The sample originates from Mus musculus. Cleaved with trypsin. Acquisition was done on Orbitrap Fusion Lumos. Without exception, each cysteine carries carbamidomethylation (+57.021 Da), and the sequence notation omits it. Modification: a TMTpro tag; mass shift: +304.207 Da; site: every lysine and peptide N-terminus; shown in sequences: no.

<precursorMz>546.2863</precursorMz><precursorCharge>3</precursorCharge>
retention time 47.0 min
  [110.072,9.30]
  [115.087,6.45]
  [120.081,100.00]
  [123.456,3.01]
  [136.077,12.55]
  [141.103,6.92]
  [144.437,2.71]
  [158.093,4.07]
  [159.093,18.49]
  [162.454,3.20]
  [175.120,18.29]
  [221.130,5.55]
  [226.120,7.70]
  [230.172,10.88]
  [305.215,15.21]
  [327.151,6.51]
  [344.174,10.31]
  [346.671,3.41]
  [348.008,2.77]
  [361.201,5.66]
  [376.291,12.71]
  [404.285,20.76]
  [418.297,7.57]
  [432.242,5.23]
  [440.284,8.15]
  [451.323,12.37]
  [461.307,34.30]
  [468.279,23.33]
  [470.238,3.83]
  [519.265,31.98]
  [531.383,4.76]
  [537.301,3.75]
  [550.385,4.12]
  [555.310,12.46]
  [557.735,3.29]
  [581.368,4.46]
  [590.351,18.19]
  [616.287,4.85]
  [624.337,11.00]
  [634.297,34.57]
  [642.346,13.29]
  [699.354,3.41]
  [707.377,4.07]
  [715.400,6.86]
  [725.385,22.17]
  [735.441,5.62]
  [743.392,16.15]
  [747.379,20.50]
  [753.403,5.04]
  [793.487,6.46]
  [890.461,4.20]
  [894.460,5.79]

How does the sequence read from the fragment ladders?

Neutral mass 1635.837 Da (precursor m/z 546.2863, 3+).

The y ions, taken from the C-terminus, build up from water plus a proton (19.018):
y1 175.120: +156.102 = R
y2 361.201: +186.081 = W
y3 432.242: +71.041 = A
y4 519.265: +87.023 = S
y5 634.297: +115.032 = D
y6 747.379: +113.082 = L/I
y7 894.460: +147.081 = F
From the end of the y ladder to the whole peptide (MH+): 742.38 = residues not identified by this step

b-ion ladder, read starting at the N-terminus, from a single proton (1.007):
b1 468.279: +467.272 = Y with the terminal +304.21
b2 555.310: +87.031 = S
b3 642.346: +87.036 = S
b4 743.392: +101.046 = T
b5 890.461: +147.069 = F

The assignment is YSSTFLDSAWR, and calculation gives its mass as 1635.822 Da. These steps cannot tell L from I.

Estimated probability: 99%
Fragment ions: 175.120 y1 | 361.201 y2 | 432.242 y3 | 519.265 y4 | 634.297 y5 | 747.379 y6 | 894.460 y7 | 468.279 b1 | 555.310 b2 | 642.346 b3 | 743.392 b4 | 890.461 b5 | 158.093 y1-17 | 344.174 y2-17 | 616.287 y5-18 | 537.301 b2-18 | 624.337 b3-18 | 725.385 b4-18 | 440.284 a1 | 715.400 a4 | 120.081 immonium F | 136.077 immonium Y | 159.093 immonium W | 305.215 cleaved tag